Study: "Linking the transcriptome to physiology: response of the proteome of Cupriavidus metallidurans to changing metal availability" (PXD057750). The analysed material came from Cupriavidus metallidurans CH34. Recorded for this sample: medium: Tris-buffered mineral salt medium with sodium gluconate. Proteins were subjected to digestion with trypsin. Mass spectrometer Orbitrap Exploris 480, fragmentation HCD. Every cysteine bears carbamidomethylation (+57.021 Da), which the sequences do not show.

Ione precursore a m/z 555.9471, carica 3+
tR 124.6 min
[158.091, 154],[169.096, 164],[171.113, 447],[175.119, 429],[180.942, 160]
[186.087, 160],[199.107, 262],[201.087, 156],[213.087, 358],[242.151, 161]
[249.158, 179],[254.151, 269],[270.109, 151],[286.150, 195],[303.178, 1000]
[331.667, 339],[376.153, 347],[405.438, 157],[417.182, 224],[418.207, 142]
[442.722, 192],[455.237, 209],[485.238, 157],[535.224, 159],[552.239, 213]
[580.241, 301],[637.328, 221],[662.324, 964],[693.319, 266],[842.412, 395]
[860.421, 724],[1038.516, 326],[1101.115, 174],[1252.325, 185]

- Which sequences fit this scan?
  * FGPDYIIPTPFDQR: 99%

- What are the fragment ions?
  m/z 158.091: y1-NH3
m/z 171.113: int(PT-CO)
m/z 175.119: y1
m/z 199.107: int(PT)
m/z 213.087: int(PD)
m/z 270.109: int(GPD)
m/z 286.150: y2-NH3
m/z 303.178: y2
m/z 331.667: y5^2
m/z 376.153: int(PDY)
m/z 417.182: b4
m/z 418.207: y3
m/z 580.241: b5
m/z 662.324: y5
m/z 693.319: b6
m/z 842.412: y7-H2O
m/z 860.421: y7